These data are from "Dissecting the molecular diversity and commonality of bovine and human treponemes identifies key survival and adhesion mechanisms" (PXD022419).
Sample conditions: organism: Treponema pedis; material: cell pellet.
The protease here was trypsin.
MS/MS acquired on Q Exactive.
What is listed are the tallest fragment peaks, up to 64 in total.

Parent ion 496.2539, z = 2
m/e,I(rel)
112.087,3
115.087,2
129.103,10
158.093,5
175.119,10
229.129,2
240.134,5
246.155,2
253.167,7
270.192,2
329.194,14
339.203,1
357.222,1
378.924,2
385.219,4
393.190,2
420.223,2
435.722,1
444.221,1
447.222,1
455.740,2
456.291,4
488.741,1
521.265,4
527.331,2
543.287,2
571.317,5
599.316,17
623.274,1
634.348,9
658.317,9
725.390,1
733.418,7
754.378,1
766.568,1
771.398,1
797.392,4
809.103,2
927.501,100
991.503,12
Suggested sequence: IRDVDM(ox)AR 0.99
Theoretical neutral mass: 990.4917 Da
Precursor error: +1.6 ppm
Intensity explained: 37%
Bond coverage: 5 of 7
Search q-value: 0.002
From protein: Flagellin (TPE_2046, S5ZW21)
Position in protein: 239-246
Neutral mass: 990.493 Da
Residues whose order the peaks leave open: I1-R2, V4-D5
Labelled peaks: 112.087 [imm. R-NH3], 158.093 [y1-NH3], 175.119 [y1], 229.129 [y2-NH3], 246.155 [y2], 253.167 [b2-NH3], 270.192 [b2], 329.194 [y3-CH4SO], 357.222 [a3], 385.219 [b3], 393.190 [y3], 444.221 [y4-CH4SO], 543.287 [y5-CH4SO], 571.317 [a5], 599.316 [b5], 658.317 [y6-CH4SO], 991.503 [precursor]